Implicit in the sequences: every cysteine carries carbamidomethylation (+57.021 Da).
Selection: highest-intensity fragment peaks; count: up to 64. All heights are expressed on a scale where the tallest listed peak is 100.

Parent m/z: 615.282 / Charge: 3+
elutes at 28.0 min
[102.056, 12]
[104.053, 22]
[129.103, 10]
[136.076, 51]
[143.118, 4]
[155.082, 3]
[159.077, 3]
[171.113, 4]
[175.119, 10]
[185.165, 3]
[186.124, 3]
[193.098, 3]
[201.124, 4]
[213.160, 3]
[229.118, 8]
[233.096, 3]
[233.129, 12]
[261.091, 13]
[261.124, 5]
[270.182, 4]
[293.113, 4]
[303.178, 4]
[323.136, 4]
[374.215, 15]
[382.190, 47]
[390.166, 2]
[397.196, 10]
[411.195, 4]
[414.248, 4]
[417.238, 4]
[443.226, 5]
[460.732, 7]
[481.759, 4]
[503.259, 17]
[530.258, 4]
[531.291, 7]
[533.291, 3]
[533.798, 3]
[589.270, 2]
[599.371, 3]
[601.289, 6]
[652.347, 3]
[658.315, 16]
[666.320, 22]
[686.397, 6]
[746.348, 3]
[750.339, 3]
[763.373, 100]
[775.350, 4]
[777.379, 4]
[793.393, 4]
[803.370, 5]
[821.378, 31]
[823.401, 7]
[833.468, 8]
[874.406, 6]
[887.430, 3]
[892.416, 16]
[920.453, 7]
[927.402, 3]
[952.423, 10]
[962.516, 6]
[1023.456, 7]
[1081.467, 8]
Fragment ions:
- y1, 175.119
- y2, 303.178
- y3, 374.215
- y4, 503.259
- y5, 666.320
- y6, 763.373
- y6++, 382.190
- y7, 892.416
- y8, 1023.456
- b5, 443.226
- b6, 530.258
- b7, 601.289
- b8, 658.315
- b9, 821.378
- b9++, 411.195
- b10, 952.423
- b11, 1081.467
- y6-NH3, 746.348
- y7-H2O, 874.406
- b9-H2O, 803.370
- internal SA, 159.077
- internal GK, 186.124
- internal ME-CO, 233.096
- internal PY-CO, 233.129
- internal ME, 261.091
- internal PY, 261.124
- internal YE, 293.113
- internal EPY, 390.166
- imm(E), 102.056
- imm(M), 104.053
- imm(Y), 136.076
Possible identities:
1. AGKGESAGYMEPYEAQR	99%
Mods: none; Chemical formula: C78H118N22O28S; Theoretical neutral mass: 1842.8207 Da; Explained intensity: 75%; Protein: SH2 domain-containing adapter protein B (SHB, Q15464); Organism: Homo sapiens; Observed mass: 1842.824 Da

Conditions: Origin (species): Homo sapiens. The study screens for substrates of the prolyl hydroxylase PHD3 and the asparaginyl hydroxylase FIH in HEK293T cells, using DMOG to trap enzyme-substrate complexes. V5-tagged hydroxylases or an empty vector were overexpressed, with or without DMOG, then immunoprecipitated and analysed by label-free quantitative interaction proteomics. Sample details: strain: HEK293T; medium: DMEM with 10% fetal calf serum and 2 mM glutamine; method: Q Exactive, HCD, label-free. Proteolytic enzyme: trypsin. How were the ions fragmented? By HCD.